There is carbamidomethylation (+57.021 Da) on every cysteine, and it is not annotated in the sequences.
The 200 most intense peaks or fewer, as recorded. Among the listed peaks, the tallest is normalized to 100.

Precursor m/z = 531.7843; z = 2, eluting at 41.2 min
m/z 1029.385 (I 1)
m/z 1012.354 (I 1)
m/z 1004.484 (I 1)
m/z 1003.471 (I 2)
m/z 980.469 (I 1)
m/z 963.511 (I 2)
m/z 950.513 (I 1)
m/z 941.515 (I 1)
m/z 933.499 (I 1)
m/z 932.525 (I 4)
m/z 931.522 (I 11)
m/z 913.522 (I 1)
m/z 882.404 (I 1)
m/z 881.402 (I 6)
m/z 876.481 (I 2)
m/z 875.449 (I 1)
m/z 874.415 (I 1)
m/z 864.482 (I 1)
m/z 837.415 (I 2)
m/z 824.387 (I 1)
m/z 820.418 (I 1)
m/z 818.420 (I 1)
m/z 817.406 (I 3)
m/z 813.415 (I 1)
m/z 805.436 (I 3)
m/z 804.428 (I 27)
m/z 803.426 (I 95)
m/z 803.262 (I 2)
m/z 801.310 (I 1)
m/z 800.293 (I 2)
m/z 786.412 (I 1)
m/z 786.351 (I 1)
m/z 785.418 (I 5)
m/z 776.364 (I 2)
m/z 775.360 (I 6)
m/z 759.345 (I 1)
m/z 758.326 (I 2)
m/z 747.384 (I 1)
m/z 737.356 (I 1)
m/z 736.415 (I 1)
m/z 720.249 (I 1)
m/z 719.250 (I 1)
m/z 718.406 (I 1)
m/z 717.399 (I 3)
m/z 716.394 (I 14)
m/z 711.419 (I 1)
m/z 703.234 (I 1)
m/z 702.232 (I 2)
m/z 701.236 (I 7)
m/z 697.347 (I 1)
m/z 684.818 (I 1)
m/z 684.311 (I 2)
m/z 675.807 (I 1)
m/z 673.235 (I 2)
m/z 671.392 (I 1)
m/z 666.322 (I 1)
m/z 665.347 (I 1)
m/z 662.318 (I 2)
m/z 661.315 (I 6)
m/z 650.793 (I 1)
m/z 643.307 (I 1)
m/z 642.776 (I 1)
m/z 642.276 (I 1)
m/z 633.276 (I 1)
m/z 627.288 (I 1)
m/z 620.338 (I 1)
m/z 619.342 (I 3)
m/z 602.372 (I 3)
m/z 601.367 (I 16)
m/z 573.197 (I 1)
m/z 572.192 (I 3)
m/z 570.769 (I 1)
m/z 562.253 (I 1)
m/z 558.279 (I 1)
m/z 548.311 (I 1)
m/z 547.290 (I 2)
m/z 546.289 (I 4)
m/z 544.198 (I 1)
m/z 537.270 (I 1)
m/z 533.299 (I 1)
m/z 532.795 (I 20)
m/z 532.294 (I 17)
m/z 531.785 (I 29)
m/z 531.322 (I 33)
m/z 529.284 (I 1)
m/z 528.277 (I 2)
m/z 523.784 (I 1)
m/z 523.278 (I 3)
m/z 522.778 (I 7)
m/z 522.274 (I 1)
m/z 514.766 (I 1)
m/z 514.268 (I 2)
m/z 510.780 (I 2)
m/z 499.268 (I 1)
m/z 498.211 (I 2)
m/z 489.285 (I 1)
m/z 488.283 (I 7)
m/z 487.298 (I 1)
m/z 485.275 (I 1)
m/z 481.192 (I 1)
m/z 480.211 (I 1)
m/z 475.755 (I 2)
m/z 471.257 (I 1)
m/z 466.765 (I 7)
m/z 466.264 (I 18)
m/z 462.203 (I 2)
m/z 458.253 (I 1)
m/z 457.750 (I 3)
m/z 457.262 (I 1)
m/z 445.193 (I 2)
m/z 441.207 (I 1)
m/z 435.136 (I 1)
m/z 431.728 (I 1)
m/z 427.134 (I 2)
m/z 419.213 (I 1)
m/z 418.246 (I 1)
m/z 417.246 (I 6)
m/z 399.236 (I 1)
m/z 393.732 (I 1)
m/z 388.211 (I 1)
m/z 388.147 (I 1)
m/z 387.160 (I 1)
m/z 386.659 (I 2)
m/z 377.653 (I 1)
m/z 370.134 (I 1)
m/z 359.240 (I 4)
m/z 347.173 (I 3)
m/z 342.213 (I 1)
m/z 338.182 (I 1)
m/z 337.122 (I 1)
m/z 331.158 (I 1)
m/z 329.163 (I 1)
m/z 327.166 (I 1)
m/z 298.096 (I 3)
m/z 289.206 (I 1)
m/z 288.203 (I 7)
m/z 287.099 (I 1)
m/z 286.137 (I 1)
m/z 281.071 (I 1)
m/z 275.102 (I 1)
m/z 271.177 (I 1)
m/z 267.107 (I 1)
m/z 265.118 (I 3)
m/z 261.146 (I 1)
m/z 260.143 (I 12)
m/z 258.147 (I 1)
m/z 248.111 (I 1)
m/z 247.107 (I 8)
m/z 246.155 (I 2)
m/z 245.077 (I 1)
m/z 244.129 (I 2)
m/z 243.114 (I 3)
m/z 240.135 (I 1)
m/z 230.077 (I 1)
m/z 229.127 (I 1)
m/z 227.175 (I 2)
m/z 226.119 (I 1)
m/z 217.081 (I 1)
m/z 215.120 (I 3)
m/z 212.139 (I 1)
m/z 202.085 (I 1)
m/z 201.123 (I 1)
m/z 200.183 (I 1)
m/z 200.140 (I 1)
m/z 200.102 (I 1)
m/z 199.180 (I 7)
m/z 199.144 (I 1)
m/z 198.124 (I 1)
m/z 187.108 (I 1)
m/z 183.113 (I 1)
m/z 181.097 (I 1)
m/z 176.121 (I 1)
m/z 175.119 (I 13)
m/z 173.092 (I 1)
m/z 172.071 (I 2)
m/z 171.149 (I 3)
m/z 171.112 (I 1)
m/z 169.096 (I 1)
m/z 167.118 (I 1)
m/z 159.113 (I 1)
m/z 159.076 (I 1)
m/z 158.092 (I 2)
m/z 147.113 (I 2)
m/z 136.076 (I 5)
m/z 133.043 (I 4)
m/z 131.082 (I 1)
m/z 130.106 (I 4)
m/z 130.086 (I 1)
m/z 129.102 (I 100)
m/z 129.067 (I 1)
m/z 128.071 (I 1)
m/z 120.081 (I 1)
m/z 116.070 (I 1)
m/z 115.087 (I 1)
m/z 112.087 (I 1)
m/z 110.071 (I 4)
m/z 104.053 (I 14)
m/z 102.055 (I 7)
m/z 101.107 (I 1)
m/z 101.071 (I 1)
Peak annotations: y1 at 175.119, y2 at 246.155, y3 at 359.240, y4 at 488.283, y5 at 601.367, y6 at 716.394, y7 at 803.426, y8 at 931.522, y8++ at 466.264, b2 at 260.143, b3 at 347.173, b4 at 462.203, b7 at 817.406, y1-NH3 at 158.092, y2-NH3 at 229.127, y3-NH3 at 342.213, y4-NH3 at 471.257, y7-H2O at 785.418, y8-H2O++ at 457.262, y8-NH3++ at 457.750, b2-NH3 at 243.114, b3-H2O at 329.163, precursor-H2O++ at 522.778, precursor++ at 531.785, internal SDIE at 445.193, immonium K at 101.107, immonium E at 102.055, immonium M at 104.053, immonium R-NH3 at 112.087, y1 isotope at 176.121, b2 isotope at 261.146, y8-NH3++ isotope at 458.253, y8++ isotope at 466.765, y4 isotope at 489.285, precursor-H2O++ isotope at 523.278, precursor-H2O++ 2nd isotope at 523.784, y5 isotope at 602.372, y6 isotope at 717.399, y6 2nd isotope at 718.406, y7 isotope at 804.428, y7 2nd isotope at 805.436, y8 isotope at 932.525
Assignment: MKSDIEIAR
Assignment confidence: 99%
Other possibilities: nothing close
Modifications: none
Elemental formula: C44H79N13O15S
Calculated monoisotopic mass: 1061.5539 Da
Explained intensity: 45%
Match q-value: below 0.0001
Probable second peptide in the scan: EYCHEVNDEELR, 3+, precursor 531.56. Ions: y2 at 288.203, y3 at 417.246, y4 at 546.289, y5 at 661.315, b5 at 719.250, y6 at 775.360, y8 at 1003.471

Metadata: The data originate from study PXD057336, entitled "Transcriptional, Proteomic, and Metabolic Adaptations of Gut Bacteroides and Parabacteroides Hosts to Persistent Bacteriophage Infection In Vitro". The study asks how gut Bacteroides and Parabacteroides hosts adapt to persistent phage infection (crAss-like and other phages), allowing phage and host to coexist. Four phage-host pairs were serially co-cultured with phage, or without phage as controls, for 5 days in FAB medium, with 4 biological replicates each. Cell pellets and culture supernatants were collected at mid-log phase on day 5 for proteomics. The digest was prepared with trypsin. The measurements used Orbitrap Exploris 480 as the mass spectrometer and HCD for fragmentation.